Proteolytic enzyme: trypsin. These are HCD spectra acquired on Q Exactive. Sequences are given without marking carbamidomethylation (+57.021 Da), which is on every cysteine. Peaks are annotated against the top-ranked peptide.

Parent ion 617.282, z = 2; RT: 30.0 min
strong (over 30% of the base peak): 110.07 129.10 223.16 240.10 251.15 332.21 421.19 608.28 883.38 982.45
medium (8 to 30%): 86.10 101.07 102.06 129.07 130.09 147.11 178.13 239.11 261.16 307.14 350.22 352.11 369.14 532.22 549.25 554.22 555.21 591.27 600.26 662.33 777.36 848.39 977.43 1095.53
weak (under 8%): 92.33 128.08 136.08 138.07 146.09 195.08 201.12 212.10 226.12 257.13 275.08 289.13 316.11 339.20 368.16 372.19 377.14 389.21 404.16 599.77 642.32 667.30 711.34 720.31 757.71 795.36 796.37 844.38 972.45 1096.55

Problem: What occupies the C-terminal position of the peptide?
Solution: Lysine (K)

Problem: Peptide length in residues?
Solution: 10 amino acid residues.

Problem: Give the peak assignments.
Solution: {"86.10": "Imm-L/I", "101.07": "a1", "102.06": "Imm-E", "129.10": "y1-18", "130.09": "y1-17", "147.11": "y1", "239.11": "b2-18", "240.10": "b2-17", "257.13": "b2", "275.08": "internal NC", "289.13": "y2-18", "307.14": "y2", "316.11": "internal EAD", "368.16": "b3-18", "369.14": "b3-17", "404.16": "y3-17", "421.19": "y3", "532.22": "y4-17", "549.25": "y4", "554.22": "b5-18", "608.28": "prec-18^2", "662.33": "y5", "667.30": "b6-18", "777.36": "y6", "795.36": "b7-18", "848.39": "y7"}

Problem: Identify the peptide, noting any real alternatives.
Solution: QQEADIQNCK, 0.99
Likely also present: HLVYESDQNK, 2+, precursor 616.80. Ions: b2 251.15, b3 350.22, y3 389.21, y5 591.27, b5 642.32, y6 720.31, b7 844.38, y7 883.38, y8 982.45, y9 1095.53